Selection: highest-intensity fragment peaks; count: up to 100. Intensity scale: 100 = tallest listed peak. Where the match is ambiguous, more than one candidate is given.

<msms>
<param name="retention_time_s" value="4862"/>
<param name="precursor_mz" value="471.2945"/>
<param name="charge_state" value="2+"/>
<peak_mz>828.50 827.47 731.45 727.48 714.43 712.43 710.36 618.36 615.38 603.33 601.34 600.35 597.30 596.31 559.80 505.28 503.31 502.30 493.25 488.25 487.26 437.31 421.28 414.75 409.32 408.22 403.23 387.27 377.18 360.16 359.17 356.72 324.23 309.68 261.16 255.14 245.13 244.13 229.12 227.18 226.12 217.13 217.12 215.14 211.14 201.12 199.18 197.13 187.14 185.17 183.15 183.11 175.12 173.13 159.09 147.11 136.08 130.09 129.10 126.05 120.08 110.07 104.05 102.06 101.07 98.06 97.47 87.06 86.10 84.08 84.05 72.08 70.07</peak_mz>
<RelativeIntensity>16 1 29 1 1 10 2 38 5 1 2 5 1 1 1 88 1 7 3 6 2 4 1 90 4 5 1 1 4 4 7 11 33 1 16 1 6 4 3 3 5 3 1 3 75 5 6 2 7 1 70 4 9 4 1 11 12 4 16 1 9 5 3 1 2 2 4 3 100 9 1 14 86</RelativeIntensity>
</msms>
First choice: LPLLPFNK (0.99)
Mods: none
Formula: C47H76N10O10
Precursor mass error: -0.2 ppm
Bond coverage: 7 of 7
Protein: SDR family NAD(P)-dependent oxidoreductase (F7D13_12040, A0ABX6EIU5)
Protein positions: 1672-1679
Precursor neutral mass: 940.574 Da
Order taken from the database: none
Fragment ions:
mz,ion
147.11,y1
261.16,y2
408.22,y3
505.28,y4
618.36,y5
309.68,y5 2+
731.45,y6
828.50,y7
414.75,y7 2+
211.14,b2
324.23,b3
437.31,b4
129.10,y1-H2O
130.09,y1-NH3
244.13,y2-NH3
487.26,y4-H2O
488.25,y4-NH3
183.15,a2
409.32,a4
199.18,int(LL-CO)
217.13,int(PF-CO)
227.18,int(LL)
245.13,int(PF)
359.17,int(PFN)
421.28,int(PLLP)
70.07,imm(P)
84.08,imm(K-NH3)
86.10,imm(L/I)
87.06,imm(N)
120.08,imm(F)
Likely also present: LDPILVDR, charge 2, m/z 470.78; its peaks: y1 175.12, b2 229.12, y4 502.30, y5 615.38, y6 712.43, y7 827.47

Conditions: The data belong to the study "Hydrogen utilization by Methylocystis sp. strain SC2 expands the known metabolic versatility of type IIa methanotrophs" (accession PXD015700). Sample species: Methylocystis hydrogenophila. The sample: strain: SC2; material: cells. The enzyme used for digestion was trypsin. Measured on Q Exactive.